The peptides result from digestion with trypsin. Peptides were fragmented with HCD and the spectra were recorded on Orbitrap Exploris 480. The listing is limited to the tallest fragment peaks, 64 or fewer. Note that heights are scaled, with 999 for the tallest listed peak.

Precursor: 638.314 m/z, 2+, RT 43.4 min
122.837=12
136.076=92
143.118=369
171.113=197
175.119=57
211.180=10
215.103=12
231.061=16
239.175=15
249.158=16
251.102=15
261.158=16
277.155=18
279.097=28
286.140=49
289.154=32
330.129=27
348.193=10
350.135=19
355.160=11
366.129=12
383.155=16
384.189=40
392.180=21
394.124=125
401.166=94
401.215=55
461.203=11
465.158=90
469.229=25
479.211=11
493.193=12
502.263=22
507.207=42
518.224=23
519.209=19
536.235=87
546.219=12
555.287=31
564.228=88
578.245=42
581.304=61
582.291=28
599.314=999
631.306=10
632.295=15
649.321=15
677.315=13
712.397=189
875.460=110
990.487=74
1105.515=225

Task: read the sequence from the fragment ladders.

A precursor at m/z 638.314 with charge 2+ means a neutral mass of 1274.613 Da.

y series, C-terminal residue first, counted from water plus a proton (19.018):
y1 175.119: +156.101 = R
y3 401.215: +226.096 = a mass that would fit E + P
y4 502.263: +101.048 = T
y5 599.314: +97.051 = P
y6 712.397: +113.083 = L/I
y7 875.460: +163.063 = Y
y8 990.487: +115.027 = D
y9 1105.515: +115.028 = D
What is left from the last y ion to MH+: 170.11 = a mass that would fit A + V, or G + L/I

b series from the N-terminal end, starting value H+ (1.007):
b2 171.113: +170.106 = a mass that would fit A + V, or G + L/I
b3 286.140: +115.027 = D
b4 401.166: +115.026 = D
b5 564.228: +163.062 = Y
b6 677.315: +113.087 = L/I

These steps get as far as <170.106>DDYLPT<226.096>R, leaving the gaps open. L stands for leucine or isoleucine, which have the same mass.

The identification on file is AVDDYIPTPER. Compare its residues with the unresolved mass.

170.106: AV, 170.106 by calculation
226.096: PE, 226.095 by calculation
Total: 1274.614 Da calculated, 1274.613 Da from the precursor.

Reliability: 0.99
Peak annotations: y1 at 175.119, y3 at 401.215, y4 at 502.263, y5 at 599.314, y6 at 712.397, y7 at 875.460, y8 at 990.487, y9 at 1105.515, b2 at 171.113, b3 at 286.140, b4 at 401.166, b5 at 564.228, b6 at 677.315, y3-NH3 at 384.189, y5-H2O at 581.304, y5-NH3 at 582.291, y6-NH3++ at 348.193, b4-H2O at 383.155, b5-H2O at 546.219, a2 at 143.118, a5 at 536.235, a6 at 649.321, VD internal at 215.103, DD internal at 231.061, YI-CO internal at 249.158, DY-CO internal at 251.102, YI internal at 277.155, DY internal at 279.097, VDD internal at 330.129, DYI internal at 392.180, DDY internal at 394.124, VDDY internal at 493.193, DDYI internal at 507.207, immonium Y at 136.076